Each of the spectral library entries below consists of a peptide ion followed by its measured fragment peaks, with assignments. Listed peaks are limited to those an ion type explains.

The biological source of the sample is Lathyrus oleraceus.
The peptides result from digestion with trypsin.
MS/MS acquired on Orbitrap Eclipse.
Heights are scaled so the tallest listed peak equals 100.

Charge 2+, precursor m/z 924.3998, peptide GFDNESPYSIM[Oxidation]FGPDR
120.080   9% imm(F)
175.119   8% y1
177.102   13% a2
205.096   4% b2
226.082   2% int. NE-H2O
230.078   3% int. DN
233.127   3% int. PY-CO
244.093   5% int. NE
261.123   4% int. PY
263.105   2% int. FD
320.124   6% b3
331.124   4% int. NES
359.120   6% int. DNE
387.197   4% y3
434.167   3% b4
444.221   19% y4
446.153   3% int. DNES
546.185   8% b5-NH3
563.209   9% b5
591.289   17% y5
599.783   13% y10²⁺
632.229   3% b6-H2O
633.215   10% b6-NH3
643.299   2% y11²⁺
650.244   6% b6
674.327   11% y6-CH4SO
738.326   23% y6
787.411   8% y7-CH4SO
851.411   11% y7
874.441   14% y8-CH4SO
938.440   23% y8
997.375   2% b9
1037.502   5% y9-CH4SO
1101.498   10% y9
1134.558   69% y10-CH4SO
1181.543   3% y10-NH3
1198.556   100% y10
1221.590   31% y11-CH4SO
1267.572   3% y11-H2O
1285.591   43% y11
1350.636   4% y12-CH4SO
1414.618   3% y12
How sure: very strong, 99%

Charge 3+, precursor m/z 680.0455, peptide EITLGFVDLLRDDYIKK
120.080   6% imm(F)
129.102   32% y1-H2O
130.086   4% y1-NH3
136.075   5% imm(Y)
147.113   8% y1
215.139   61% a2
225.123   7% b2-H2O
243.134   9% b2
257.196   4% y2-H2O
272.160   3% int. TLG
275.207   17% y2
326.171   28% b3-H2O
344.182   6% b3
388.293   3% y3
439.256   3% b4-H2O
551.356   9% y4
582.342   7% y9²⁺
639.857   5% y10²⁺
666.381   4% y5
689.391   12% y11²⁺
762.925   15% y12²⁺
763.425   19% y12²⁺ isotope
782.429   4% y13-H2O²⁺
782.924   5% y13-NH3²⁺
791.434   78% y13²⁺
791.936   100% y13²⁺ isotope
847.979   17% y14²⁺
848.478   28% y14²⁺ isotope
889.490   5% y15-H2O²⁺
898.501   41% y15²⁺
899.002   67% y15²⁺ isotope
1278.698   3% y10
How sure: very strong, 99%